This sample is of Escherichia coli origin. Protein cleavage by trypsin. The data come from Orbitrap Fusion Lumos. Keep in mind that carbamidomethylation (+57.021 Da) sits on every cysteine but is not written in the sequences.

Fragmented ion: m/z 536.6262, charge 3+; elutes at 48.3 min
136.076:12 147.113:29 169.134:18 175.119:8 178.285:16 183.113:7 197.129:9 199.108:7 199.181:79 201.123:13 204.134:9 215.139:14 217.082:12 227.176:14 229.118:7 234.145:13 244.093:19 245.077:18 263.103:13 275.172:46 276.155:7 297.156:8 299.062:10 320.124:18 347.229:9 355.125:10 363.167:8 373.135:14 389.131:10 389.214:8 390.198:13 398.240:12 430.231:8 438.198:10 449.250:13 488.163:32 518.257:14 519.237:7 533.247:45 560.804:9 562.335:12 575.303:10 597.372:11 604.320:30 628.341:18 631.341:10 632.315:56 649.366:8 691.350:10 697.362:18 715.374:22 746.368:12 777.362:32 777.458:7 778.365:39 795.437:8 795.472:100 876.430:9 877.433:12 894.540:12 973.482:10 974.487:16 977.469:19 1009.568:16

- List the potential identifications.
  - IIDEQDVPTHILSK [99%]

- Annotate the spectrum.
  147.113 -> y(1), 234.145 -> y(2), 347.229 -> y(3), 597.372 -> y(5), 795.472 -> y(7), 398.240 -> y(7)(2+), 894.540 -> y(8), 1009.568 -> y(9), 691.350 -> y(12)(2+), 227.176 -> b(2), 777.458 -> y(7)-H2O, 560.804 -> y(10)-NH3(2+), 199.181 -> a(2), 355.125 -> internal DEQ-H2O, 373.135 -> internal DEQ, 449.250 -> internal PTHI, 488.163 -> internal DEQD, 562.335 -> internal PTHIL, 649.366 -> internal PTHILS

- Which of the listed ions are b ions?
  b2.

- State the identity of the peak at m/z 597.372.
  What appears at m/z 597.372 is y(5), namely the last 5 residues (HILSK), charge 1+.

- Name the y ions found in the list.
  y1, y2, y3, y5, y7, y8, y9 and y12.